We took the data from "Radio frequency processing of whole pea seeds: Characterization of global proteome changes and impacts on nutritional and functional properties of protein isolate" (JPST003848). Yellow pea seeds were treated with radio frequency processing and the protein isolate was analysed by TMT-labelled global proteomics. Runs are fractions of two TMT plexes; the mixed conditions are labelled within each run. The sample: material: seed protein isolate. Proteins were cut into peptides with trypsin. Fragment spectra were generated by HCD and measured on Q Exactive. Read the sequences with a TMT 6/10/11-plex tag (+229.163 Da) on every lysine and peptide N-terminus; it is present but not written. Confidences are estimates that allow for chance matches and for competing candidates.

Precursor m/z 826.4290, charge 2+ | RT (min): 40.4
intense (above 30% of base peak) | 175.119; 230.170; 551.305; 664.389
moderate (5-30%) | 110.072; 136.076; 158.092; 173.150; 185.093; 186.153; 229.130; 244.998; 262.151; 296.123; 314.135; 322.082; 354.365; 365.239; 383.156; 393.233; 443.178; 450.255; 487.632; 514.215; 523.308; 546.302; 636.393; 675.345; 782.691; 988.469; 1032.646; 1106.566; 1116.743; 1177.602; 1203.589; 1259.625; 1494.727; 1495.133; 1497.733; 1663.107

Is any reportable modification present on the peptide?
Nope.

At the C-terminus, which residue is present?
Arginine [R].

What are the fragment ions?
{"y1 +R": 175.119, "y6": 546.302, "y7 +E": 675.345, "y10 +PSE": 988.469, "y13 +GTL": 1259.625, "b1 +Y": 393.233, "b2 +G": 450.255, "b3 +T": 551.305, "b4 +L": 664.389, "b8": 1106.566, "b9 +A": 1177.602, "y1-NH3": 158.092, "y2-NH3": 229.130, "a1": 365.239, "a3": 523.308, "a4": 636.393, "int. PS": 185.093, "int. PSE-H2O": 296.123, "int. PSE": 314.135, "int. PSEE": 443.178, "int. PSEEA": 514.215, "Imm-Y": 136.076, "intact tag": 230.170}

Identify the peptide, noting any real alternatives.
YGTLPSEEAASAAR, very high, 99%